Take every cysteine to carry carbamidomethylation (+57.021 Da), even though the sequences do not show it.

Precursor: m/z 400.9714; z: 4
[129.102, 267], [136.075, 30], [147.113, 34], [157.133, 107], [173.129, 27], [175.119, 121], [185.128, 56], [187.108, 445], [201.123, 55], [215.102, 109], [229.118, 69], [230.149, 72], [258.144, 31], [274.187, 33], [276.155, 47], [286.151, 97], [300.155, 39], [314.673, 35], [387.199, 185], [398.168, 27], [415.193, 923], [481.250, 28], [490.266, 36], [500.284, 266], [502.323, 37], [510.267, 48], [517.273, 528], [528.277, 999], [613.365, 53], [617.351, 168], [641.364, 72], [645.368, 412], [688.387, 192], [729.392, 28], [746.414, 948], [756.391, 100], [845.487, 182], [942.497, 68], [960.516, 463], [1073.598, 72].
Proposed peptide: REELLDVTKDQVR, firm
Modifications: none | Formula: C67H117N21O24 | Calculated mass: 1599.8580 Da | Mass error: -1.0 ppm | From protein: Presequence protease, mitochondrial (SMACR_03968, A0A8S9A362) | Location: 957-969 | Neutral mass: 1599.856 Da | Order not fixed by the main ion series: R1-E2, D10-Q11
Fragment assignments: int. VT-CO at 173.129; y1 at 175.119; int. DV-CO at 187.108; int. VT at 201.123; int. DV at 215.102; int. LD at 229.118; int. TK at 230.149; y2 at 274.187; b2 at 286.151; y5-NH3++ at 314.673; a3 at 387.199; b3-NH3 at 398.168; b3 at 415.193; a4 at 500.284; b4-H2O at 510.267; y4 at 517.273; b4 at 528.277; a5 at 613.365; b5 at 641.364; y5 at 645.368; y6-NH3 at 729.392; y6 at 746.414; b6 at 756.391; y7 at 845.487; y8-H2O at 942.497; y8 at 960.516; y9 at 1073.598
Likely also present: LADLIEK, 2+, precursor 401.24. Ions: y1 at 147.113; b2 at 185.128; y2 at 276.155; b3 at 300.155; y4 at 502.323; y5 at 617.351; y6 at 688.387

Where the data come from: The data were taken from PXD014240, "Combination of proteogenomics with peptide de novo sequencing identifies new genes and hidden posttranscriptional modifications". Species of origin: Sordaria macrospora. Sample details: strain: R19027 (wild type); genotype: wild type; genome: PRJNA391581; material: mycelium; time: 7 days; medium: BMM liquid medium; method: trypsin digestion, pH 8. The protease used was trypsin.